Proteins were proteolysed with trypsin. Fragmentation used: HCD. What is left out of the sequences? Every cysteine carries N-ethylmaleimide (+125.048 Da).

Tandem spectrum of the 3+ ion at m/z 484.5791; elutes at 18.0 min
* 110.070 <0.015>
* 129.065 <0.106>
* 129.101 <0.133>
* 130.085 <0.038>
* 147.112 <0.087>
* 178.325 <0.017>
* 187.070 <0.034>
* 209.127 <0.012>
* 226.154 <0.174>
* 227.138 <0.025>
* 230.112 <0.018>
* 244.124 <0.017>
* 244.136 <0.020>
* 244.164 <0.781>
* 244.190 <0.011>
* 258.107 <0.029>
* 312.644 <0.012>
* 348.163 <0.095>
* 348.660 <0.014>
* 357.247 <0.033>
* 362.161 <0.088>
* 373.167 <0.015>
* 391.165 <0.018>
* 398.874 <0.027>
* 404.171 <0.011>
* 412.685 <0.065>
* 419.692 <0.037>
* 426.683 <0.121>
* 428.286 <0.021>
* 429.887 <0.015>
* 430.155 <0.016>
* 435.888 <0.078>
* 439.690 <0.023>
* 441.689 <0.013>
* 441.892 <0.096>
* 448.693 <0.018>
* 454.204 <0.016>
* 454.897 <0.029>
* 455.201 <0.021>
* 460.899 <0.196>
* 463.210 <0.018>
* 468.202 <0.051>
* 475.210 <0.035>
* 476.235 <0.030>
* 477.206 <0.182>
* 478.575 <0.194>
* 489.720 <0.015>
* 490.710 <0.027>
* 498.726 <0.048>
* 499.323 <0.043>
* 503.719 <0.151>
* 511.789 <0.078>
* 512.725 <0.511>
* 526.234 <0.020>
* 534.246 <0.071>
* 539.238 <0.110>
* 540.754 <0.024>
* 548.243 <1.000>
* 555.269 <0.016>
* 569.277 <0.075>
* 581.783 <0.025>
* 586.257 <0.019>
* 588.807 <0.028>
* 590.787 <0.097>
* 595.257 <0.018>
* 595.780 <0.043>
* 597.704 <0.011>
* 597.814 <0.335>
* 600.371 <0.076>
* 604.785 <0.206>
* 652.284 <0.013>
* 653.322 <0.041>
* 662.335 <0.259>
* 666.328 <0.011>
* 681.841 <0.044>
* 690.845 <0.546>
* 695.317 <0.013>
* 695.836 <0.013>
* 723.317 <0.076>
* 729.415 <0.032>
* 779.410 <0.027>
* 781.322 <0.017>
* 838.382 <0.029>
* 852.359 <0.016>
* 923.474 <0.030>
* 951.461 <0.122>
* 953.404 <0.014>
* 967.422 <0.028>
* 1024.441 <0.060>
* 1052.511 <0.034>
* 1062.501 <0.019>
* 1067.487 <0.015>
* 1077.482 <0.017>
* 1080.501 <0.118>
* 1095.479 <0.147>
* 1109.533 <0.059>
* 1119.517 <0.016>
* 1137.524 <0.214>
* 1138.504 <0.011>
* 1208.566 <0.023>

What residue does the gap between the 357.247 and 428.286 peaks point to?
The match is alanine (A): gap 71.039, residue mass 71.037.

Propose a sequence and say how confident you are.
AGEGDRHETAAIPK - 0.99

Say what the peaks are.
ion	m/z
immonium H	110.070
b2	129.065
y1-18	129.101
y1-17	130.085
y1	147.112
int. GE	187.070
y2-18	226.154
y2-17	227.138
a3	230.112
y2	244.164
b3	258.107
y3	357.247
b7^2	362.161
b8^2	426.683
y4	428.286
b5	430.155
y12^3	441.892
y13^3	460.899
b9-18^2	468.202
b9^2	477.206
p-18^3	478.575
y5	499.323
b10-18^2	503.719
y9^2	511.789
b10^2	512.725
b11-18^2	539.238
b11^2	548.243
b6	586.257
y11-18^2	588.807
b12-18^2	595.780
y11^2	597.814
y6	600.371
b12^2	604.785
y12^2	662.335
y13-18^2	681.841
y13^2	690.845
a7	695.317
b7	723.317
y7	729.415
b8	852.359
b9	953.404
b10	1024.441
a11	1067.487
b11	1095.479
b12	1208.566